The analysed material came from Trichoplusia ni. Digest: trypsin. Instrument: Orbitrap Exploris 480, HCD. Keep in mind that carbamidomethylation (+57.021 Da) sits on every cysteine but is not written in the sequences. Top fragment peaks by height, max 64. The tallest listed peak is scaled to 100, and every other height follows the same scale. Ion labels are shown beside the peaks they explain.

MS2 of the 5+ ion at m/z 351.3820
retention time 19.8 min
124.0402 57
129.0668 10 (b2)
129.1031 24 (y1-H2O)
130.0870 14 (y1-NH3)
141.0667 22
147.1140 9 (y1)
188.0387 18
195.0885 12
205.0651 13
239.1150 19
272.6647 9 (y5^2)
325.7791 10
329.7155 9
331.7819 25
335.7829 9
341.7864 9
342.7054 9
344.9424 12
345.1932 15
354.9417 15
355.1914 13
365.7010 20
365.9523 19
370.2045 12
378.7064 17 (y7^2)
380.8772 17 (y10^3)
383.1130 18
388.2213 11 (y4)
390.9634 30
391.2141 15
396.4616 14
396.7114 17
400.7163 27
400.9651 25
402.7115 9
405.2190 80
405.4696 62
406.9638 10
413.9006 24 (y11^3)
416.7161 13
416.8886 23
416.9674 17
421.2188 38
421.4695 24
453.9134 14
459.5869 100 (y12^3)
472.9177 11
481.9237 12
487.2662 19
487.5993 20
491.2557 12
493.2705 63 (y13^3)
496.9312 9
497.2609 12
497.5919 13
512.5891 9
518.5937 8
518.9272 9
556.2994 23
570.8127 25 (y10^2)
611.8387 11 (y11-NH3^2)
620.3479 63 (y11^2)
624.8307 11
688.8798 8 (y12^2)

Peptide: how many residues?
A total of 16 residues.

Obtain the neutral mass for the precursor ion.
The value is 1751.874 Da, the product of (m/z − 1.00728) and 5.

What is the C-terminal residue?
Lysine, symbol K.

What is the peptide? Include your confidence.
* AGM(ox)THVVREPDRPGSK | 99%

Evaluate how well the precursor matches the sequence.
Calc. m/z 351.3820, error 0.0 ppm.

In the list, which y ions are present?
y1, y4, y5, y7, y10, y11, y12 and y13.